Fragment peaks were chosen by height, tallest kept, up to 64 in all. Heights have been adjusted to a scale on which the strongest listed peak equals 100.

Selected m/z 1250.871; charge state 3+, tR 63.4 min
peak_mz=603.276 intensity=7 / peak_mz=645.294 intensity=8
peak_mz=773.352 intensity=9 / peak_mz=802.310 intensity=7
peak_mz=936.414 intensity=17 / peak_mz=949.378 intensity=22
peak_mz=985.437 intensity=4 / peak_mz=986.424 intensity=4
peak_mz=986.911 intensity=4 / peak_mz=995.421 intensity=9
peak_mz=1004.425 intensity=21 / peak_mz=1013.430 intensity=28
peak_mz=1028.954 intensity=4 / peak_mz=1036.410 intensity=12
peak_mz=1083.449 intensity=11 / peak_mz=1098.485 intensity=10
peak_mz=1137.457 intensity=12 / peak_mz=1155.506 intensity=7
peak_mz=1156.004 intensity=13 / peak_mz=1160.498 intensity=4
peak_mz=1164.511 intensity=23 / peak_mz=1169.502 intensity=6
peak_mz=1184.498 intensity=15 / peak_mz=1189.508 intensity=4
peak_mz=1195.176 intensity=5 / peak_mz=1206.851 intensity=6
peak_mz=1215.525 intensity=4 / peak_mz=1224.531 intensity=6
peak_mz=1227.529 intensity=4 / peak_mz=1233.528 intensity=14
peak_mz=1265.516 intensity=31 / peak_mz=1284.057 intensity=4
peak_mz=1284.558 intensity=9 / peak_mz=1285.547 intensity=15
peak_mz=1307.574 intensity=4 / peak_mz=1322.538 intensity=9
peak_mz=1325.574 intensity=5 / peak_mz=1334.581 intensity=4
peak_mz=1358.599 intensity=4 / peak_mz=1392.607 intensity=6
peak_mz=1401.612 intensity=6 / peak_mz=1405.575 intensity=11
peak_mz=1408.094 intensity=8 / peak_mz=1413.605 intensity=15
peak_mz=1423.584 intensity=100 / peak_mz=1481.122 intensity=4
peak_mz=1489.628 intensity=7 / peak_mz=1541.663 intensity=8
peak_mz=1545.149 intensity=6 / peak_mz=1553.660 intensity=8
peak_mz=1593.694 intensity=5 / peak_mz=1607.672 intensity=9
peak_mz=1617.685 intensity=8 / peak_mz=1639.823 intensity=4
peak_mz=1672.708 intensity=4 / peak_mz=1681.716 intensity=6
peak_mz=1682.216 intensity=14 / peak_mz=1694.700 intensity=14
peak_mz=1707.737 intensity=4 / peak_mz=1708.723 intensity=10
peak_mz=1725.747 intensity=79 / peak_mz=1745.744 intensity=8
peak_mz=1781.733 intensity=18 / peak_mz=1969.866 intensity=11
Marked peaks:
645.294 → y5
773.352 → y6 +Q
936.414 → y7 +Y
1083.449 → y8 +M[+15.9949]
1184.498 → y9 +T
1285.547 → y10 +T
1413.605 → y11 +Q
1541.663 → y12 +Q
1725.747 → y14 +PS
1969.866 → y16 +PF
802.310 → b7
949.378 → b8 +F
1036.410 → b9 +S
1137.457 → b10 +T
1265.516 → b11 +Q
1322.538 → b12 +G
1423.584 → b13 +T
1607.672 → b15 +PS
1694.700 → b16 +S
1781.733 → b17 +S
1013.430 → b19 2+ +PF
1169.502 → b22 2+ +PSQ
1233.528 → b23 2+ +Q
1284.057 → b24 2+ +T
1334.581 → b25 2+ +T
1408.094 → b26 2+ +M[+15.9949]
1489.628 → b27 2+ +Y
1553.660 → b28 2+ +Q
1617.685 → b29 2+ +Q
1681.716 → b30 2+ +Q
1745.744 → b31 2+ +Q
1707.737 → y14-H2O
1708.723 → y14-NH3
1405.575 → b13-H2O
1004.425 → b19-H2O 2+
1160.498 → b22-H2O 2+
1224.531 → b23-H2O 2+
1325.574 → b25-H2O 2+
1481.122 → b27-NH3 2+
1545.149 → b28-NH3 2+
1672.708 → b30-H2O 2+
603.276 → PSSSPF internal
1284.558 → b24 2+ M+1
1682.216 → b30 2+ M+1
Candidates, best first:
1) HDSYGNQFSTQGTPSSSPFPSQQTTM[+15.9949]YQQQQQN (prob. 99%)
Molecular formula: C157H228N46O60S
Theoretical neutral mass: 3749.5925 Da
Share of listed intensity explained: 83%
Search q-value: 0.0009
From protein: AT-rich interactive domain-containing protein 1A (Arid1a, A2BH40)
Location: 1337-1369
Termini: one end was not made by the enzyme
Order taken from the database: H1-Q7, P14-S15, P18-F19, P20-S21, Q32-N33

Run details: The sample analysed here came from Mus musculus. The sample: strain: mouse embryonic stem cells; material: nuclear extract; treatment: DSSO cross-linking; extract: anti-ARID1A immunoprecipitation, high-pH reversed-phase fractionated. Digest: trypsin. Tandem mass spectra were obtained on Orbitrap Fusion Lumos by means of CID fragmentation.